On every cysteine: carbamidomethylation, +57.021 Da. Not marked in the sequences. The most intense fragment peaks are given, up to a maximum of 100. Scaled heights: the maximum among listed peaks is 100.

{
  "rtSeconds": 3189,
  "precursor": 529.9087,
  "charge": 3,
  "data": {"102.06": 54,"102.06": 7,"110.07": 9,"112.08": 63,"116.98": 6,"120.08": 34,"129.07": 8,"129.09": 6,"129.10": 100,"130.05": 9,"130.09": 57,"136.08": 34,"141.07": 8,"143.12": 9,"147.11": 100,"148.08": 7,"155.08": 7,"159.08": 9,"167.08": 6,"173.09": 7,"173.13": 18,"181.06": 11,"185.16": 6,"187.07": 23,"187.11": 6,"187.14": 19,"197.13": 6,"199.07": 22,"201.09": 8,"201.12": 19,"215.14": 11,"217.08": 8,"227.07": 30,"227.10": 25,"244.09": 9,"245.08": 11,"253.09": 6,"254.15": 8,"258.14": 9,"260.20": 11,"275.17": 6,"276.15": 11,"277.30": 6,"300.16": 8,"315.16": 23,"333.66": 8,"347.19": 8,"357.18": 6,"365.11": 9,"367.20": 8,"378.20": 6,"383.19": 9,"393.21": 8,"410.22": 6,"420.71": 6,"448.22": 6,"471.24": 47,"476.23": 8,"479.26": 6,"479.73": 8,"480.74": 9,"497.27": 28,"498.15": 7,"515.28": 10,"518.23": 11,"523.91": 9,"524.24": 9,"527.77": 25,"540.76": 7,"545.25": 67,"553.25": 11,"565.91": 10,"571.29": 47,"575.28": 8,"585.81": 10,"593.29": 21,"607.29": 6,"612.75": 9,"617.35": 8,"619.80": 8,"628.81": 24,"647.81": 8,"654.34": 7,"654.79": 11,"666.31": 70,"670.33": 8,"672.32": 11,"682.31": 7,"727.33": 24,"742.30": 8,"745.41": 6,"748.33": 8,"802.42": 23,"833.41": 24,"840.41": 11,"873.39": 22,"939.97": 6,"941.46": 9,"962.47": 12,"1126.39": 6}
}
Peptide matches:
  EDSN[Deamidated]SLTLNHEAEK - 99%
Mods: deamidation on N4
Calculated mass: 1586.7060 Da
Cleavages seen: 11 of 13
Order not fixed by the main ion series: E1-D2, N9-H10
Marked peaks: 102.06 (a1) | 110.07 (imm. H) | 129.10 (y1-H2O) | 130.09 (y1-NH3) | 147.11 (y1) | 217.08 (a2) | 227.07 (b2-H2O) | 245.08 (b2) | 258.14 (y2-H2O) | 276.15 (y2) | 347.19 (y3) | 420.71 (y7++) | 471.24 (y8++) | 476.23 (y4) | 523.91 (p-H2O+++) | 524.24 (p-NH3+++) | 527.77 (y9++) | 571.29 (y10++) | 612.75 (b11-NH3++) | 619.80 (y11-H2O++) | 628.81 (y11++) | 672.32 (y12++) | 727.33 (y6) | 840.41 (y7) | 941.46 (y8)

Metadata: The analysed material came from Homo sapiens. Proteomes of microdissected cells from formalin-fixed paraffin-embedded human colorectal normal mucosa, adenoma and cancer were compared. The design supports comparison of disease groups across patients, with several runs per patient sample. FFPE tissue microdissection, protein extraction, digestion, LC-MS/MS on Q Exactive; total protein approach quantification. Recorded for this sample: material: colorectal tissue, microdissected cells (FFPE); clinical group: adenoma. Cleaved with trypsin. Ions fragmented via HCD.